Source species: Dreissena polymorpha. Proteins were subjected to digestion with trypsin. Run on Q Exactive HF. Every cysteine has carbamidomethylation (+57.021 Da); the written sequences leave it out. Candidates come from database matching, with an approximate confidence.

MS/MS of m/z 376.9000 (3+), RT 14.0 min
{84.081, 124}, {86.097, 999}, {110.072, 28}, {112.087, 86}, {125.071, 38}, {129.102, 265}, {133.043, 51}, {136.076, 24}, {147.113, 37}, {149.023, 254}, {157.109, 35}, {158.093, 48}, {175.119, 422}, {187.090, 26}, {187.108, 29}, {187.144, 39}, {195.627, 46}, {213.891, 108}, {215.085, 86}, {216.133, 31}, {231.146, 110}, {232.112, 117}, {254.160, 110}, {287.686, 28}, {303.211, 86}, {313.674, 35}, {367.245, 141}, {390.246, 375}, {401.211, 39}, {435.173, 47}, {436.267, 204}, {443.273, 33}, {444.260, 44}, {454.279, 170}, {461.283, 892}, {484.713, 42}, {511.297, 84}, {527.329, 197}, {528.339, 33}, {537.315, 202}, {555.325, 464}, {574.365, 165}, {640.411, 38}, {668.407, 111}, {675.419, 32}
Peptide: TRVPTIASRK (75%); or another sequence or form (25%)
Peak labels: 84.081 [imm. K-NH3] | 86.097 [imm. L/I] | 112.087 [imm. R-NH3] | 129.102 [y1-H2O] | 147.113 [y1] | 195.627 [y3 2+] | 231.146 [y4 2+] | 287.686 [y5 2+] | 303.211 [y2] | 390.246 [y3] | 436.267 [y8 2+] | 443.273 [y4-H2O] | 444.260 [y4-NH3] | 454.279 [b4] | 461.283 [y4] | 527.329 [a5] | 537.315 [b5-H2O] | 555.325 [b5] | 574.365 [y5] | 640.411 [a6] | 668.407 [b6] | 675.419 [y6]